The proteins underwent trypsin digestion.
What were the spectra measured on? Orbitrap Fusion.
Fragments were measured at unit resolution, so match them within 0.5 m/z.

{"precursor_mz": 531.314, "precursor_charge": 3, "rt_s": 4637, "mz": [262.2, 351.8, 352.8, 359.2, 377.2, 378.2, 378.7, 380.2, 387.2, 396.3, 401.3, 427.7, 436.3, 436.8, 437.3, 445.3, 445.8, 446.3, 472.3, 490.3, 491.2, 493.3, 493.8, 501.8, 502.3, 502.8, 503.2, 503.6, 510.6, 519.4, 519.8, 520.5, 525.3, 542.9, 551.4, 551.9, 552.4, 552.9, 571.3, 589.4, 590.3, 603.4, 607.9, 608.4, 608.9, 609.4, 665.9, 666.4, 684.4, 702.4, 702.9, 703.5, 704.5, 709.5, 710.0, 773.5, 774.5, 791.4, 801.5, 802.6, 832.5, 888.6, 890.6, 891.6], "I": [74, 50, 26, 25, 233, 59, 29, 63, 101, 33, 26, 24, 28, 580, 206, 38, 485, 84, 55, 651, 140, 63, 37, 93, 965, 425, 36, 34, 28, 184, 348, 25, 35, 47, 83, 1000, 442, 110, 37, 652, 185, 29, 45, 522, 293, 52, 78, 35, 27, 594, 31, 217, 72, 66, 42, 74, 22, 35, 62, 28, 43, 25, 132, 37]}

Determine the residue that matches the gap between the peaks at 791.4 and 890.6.
Here the gap is 99.2, a match for valine (V) with its residue mass of 99.1.

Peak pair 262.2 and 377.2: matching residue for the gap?
They sit 115.0 apart, and that matches aspartate (D) (residue mass 115.0).

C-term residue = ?
Arginine (R).

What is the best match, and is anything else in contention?
(+304.21)-IGQTSVLVIDSR 99%

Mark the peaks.
262.2 y2 | 377.2 y3 | 490.3 y4 | 589.4 y5 | 702.4 y6 | 351.8 y6++ | 801.5 y7 | 401.3 y7++ | 888.6 y8 | 603.4 b3 | 791.4 b5 | 890.6 b6 | 445.8 b6++ | 502.3 b7++ | 551.9 b8++ | 608.4 b9++ | 665.9 b10++ | 709.5 b11++ | 359.2 y3-H2O | 472.3 y4-H2O | 773.5 b5-H2O | 436.8 b6-H2O++ | 378.2 y3 iso1 | 491.2 y4 iso1 | 590.3 y5 iso1 | 802.6 y7 iso1 | 891.6 b6 iso1

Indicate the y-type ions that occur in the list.
y2, y3, y4, y5, y6, y7 and y8.

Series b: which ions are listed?
b3, b5, b6, b7, b8, b9, b10 and b11.